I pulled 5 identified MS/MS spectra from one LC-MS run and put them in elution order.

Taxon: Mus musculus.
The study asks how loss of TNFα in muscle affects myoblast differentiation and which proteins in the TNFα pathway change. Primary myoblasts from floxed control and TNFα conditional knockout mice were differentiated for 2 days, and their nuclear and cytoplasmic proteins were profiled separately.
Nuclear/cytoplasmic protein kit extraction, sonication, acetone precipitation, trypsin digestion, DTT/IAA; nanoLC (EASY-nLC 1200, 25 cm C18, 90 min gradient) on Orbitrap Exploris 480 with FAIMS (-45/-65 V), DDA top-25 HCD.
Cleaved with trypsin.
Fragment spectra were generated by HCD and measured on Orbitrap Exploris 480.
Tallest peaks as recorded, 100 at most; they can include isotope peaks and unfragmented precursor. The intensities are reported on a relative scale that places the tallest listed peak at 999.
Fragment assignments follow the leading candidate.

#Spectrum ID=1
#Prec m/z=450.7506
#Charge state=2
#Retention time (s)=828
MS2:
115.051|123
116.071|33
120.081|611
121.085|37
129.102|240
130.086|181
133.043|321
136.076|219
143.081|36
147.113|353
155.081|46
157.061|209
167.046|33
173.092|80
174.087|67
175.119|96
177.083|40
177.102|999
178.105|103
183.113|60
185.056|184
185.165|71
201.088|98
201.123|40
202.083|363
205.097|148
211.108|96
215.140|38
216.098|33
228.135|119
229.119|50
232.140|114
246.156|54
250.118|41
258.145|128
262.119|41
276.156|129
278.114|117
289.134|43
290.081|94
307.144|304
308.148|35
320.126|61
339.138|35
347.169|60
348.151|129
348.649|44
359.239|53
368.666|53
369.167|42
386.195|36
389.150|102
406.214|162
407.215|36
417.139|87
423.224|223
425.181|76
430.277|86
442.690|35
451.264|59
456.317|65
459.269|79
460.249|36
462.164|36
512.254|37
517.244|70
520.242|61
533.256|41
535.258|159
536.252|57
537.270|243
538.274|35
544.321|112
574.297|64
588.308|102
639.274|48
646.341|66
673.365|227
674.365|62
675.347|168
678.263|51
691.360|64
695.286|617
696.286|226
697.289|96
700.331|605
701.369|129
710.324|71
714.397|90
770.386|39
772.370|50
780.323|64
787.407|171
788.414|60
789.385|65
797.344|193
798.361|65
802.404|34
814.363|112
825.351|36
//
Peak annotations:
175.119: y_1 +R
246.156: y_2 +A
359.239: y_3 +I
430.277: y_4 +A
544.321: y_5 +N
673.365: y_6 +E
787.407: y_7 +N
228.135: b_2 +LN
770.386: y_7-NH3
211.108: b_2-NH3
674.365: y_6 M+1
788.414: y_7 M+1
Possible peptides:
1. LNENAIAR: 90%
Formula: C37H65N13O13
Protein: Tripartite motif-containing protein 16 (Trim16, Q99PP9)
Protein positions: 181-188
Organism: Mus musculus

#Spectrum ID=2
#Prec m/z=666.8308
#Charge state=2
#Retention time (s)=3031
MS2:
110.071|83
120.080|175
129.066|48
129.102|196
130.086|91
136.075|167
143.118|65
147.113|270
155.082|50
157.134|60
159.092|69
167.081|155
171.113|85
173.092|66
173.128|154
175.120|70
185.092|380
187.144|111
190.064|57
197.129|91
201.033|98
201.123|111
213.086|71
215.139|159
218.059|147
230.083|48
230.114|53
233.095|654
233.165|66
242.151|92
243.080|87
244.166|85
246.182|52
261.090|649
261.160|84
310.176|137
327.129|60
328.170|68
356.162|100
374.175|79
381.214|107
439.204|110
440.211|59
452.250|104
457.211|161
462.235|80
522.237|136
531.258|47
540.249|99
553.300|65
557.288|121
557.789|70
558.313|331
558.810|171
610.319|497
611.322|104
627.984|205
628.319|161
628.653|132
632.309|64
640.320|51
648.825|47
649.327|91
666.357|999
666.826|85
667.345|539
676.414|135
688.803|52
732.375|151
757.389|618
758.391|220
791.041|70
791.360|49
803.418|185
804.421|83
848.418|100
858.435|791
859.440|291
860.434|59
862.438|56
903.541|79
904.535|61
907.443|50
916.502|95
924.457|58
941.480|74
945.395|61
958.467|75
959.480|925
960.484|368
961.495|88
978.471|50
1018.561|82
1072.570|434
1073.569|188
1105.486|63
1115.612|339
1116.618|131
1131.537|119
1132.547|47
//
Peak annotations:
147.113: y_1 +K
310.176: y_2 +Y
381.214: y_3 +A
452.250: y_4 +A
553.300: y_5 +T
610.319: y_6 +G
757.389: y_7 +F
858.435: y_8 +T
959.480: y_9 +T
1072.570: y_10 +L
261.090: b_2 +EM
374.175: b_3 +L
129.102: y_1-H2O
130.086: y_1-NH3
941.480: y_9-H2O
243.080: b_2-H2O
356.162: b_3-H2O
457.211: b_4-H2O
233.095: a_2
666.826: prec 2+
155.082: int. TA-H2O
173.092: int. TA
187.144: int. LT-CO
197.129: int. LT-H2O
215.139: int. LT
230.114: int. GTA
120.080: imm. F
136.075: imm. Y
611.322: y_6 M+1
758.391: y_7 M+1
859.440: y_8 M+1
960.484: y_9 M+1
961.495: y_9 M+2
1073.569: y_10 M+1
Possible peptides:
1. EMLTTFGTAAYK: 99%
Formula: C60H93N13O19S
Protein: E3 ubiquitin-protein ligase UBR2 (Ubr2, Q6WKZ8)
Protein positions: 1303-1314
Organism: Mus musculus

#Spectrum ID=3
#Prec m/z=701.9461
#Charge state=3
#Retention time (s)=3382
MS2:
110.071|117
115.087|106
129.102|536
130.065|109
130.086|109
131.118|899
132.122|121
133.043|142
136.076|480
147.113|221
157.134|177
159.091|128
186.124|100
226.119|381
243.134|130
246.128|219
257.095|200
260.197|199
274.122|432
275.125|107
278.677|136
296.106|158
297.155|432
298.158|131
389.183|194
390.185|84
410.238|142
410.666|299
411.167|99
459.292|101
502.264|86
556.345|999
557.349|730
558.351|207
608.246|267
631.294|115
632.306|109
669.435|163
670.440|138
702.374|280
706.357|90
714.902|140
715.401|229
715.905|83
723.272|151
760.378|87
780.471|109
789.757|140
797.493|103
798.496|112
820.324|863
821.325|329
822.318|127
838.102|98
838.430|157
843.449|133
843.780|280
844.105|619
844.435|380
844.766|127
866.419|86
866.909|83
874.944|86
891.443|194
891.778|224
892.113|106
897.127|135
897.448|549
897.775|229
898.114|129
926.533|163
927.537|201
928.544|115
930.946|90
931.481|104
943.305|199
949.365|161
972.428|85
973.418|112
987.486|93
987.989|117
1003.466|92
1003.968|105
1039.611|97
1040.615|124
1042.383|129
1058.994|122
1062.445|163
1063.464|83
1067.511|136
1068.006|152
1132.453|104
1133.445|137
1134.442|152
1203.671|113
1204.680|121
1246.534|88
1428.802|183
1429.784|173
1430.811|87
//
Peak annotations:
608.246: y_5
723.272: y_6 +D
820.324: y_7 +P
410.666: y_7 2+
949.365: y_8 +E
1062.445: y_9 +L
943.305: b_7
1042.383: b_8 +V
133.043: a_1
136.076: imm. Y
159.091: imm. W
411.167: y_7 2+ M+1
821.325: y_7 M+1
Possible peptides:
1. C[+57.0215]SC[+57.0215]YEGWVLEPDGESC[+57.0215]R: 99%
Formula: C86H126N24O32S3
Protein: Prolow-density lipoprotein receptor-related protein 1 (Lrp1, Q91ZX7)
Protein positions: 1247-1263
Organism: Mus musculus
Apparently also in the isolation window: LC[+57.0215]YNSNHENLKPQYLEQLPAQLK, charge 4, m/z 700.86; its peaks: y_1 147.113, y_2 260.197, b_2 274.122, y_4 459.292, y_5 556.345, y_7 797.493, y_8 926.533, y_9 1039.611, b_9 1132.453

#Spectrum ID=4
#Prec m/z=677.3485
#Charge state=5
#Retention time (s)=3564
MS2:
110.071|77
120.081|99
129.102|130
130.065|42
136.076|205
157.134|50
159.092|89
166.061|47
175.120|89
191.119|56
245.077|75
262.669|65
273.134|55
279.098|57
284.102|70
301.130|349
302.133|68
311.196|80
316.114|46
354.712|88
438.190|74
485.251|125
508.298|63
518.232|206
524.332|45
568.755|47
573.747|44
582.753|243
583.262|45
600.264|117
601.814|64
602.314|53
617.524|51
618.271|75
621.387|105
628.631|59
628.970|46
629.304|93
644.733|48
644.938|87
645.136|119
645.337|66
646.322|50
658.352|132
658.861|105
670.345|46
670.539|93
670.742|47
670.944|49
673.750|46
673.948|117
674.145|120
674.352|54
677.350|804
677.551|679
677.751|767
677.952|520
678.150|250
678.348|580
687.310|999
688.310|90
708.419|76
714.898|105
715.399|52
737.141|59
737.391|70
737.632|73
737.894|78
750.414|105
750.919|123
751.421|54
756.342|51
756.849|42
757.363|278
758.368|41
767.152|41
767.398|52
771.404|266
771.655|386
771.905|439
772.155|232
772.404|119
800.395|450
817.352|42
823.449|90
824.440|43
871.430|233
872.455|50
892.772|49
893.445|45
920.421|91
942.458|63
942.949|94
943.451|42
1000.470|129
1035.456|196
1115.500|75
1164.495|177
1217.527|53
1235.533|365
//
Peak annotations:
175.120: y_1 +R
524.332: y_4 +HIV
262.669: y_4 2+
621.387: y_5 +P
311.196: y_5 2+
708.419: y_6 +S
354.712: y_6 2+
823.449: y_7 +D
756.342: y_12 2+
942.458: y_15 2+ +PFK
628.631: y_15 3+
644.733: y_27 5+
301.130: b_2 +YH
438.190: b_3 +H
601.814: b_10 2+
658.352: b_11 2+ +L
714.898: b_12 2+ +I
750.414: b_13 2+ +A
273.134: a_2
673.750: prec-H2O 5+
673.948: prec-NH3 5+
677.350: prec 5+
110.071: imm. H
120.081: imm. F
136.076: imm. Y
159.092: imm. W
302.133: b_2 M+1
602.314: b_10 2+ M+1
628.970: y_15 3+ M+1
629.304: y_15 3+ M+2
644.938: y_27 5+ M+1
645.136: y_27 5+ M+2
645.337: y_27 5+ M+3
674.145: prec-NH3 5+ M+1
677.551: prec 5+ M+1
677.751: prec 5+ M+2
677.952: prec 5+ M+3
715.399: b_12 2+ M+1
750.919: b_13 2+ M+1
751.421: b_13 2+ M+2
756.849: y_12 2+ M+1
Possible peptides:
1. YHHGNRVPQLLIAPFKEEDEWDSPHIVR: 99%
Formula: C154H228N44O43
Protein: Prolyl 4-hydroxylase subunit alpha-2 (P4ha2, Q60716)
Protein positions: 315-342
Organism: Mus musculus

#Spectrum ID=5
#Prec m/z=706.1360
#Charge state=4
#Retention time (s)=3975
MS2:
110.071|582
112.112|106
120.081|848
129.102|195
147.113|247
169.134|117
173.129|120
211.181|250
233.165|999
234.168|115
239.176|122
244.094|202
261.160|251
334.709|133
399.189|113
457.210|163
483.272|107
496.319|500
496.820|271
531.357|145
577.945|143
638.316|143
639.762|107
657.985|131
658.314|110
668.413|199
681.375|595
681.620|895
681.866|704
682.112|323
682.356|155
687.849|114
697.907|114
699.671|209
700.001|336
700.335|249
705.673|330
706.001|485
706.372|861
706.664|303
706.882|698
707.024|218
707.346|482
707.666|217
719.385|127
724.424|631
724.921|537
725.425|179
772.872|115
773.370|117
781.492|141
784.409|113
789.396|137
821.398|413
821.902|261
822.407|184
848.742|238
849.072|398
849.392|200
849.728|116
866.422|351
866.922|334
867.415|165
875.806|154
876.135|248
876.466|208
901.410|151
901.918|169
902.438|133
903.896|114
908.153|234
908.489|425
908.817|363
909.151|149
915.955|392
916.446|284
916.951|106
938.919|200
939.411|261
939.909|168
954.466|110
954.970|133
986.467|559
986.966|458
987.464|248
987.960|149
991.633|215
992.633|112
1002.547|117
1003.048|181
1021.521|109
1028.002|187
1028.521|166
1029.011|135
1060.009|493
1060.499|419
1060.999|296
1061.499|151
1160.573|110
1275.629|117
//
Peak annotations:
147.113: y_1 +K
531.357: y_5
668.413: y_6 +H
334.709: y_6 2+
781.492: y_7 +L
991.633: y_9 +PL
496.319: y_9 2+
724.424: y_13 2+
1002.547: y_18 2+
875.806: y_24 3+
908.153: y_25 3+ +P
719.385: b_7
687.849: b_13 2+
915.955: b_17 2+
129.102: y_1-H2O
1021.521: b_10-NH3
169.134: a_2
457.210: int. PPFD
110.071: imm. H
120.081: imm. F
496.820: y_9 2+ M+1
724.921: y_13 2+ M+1
725.425: y_13 2+ M+2
876.135: y_24 3+ M+1
876.466: y_24 3+ M+2
908.489: y_25 3+ M+1
908.817: y_25 3+ M+2
909.151: y_25 3+ M+3
992.633: y_9 M+1
1003.048: y_18 2+ M+1
Possible peptides:
1. VPGSIQHVYGAQHPPFDPLLHGTLLK: 90%
Formula: C132H201N35O34
Protein: TBC1 domain family member 22A (Tbc1d22a, Q8R5A6)
Protein positions: 18-43
Organism: Mus musculus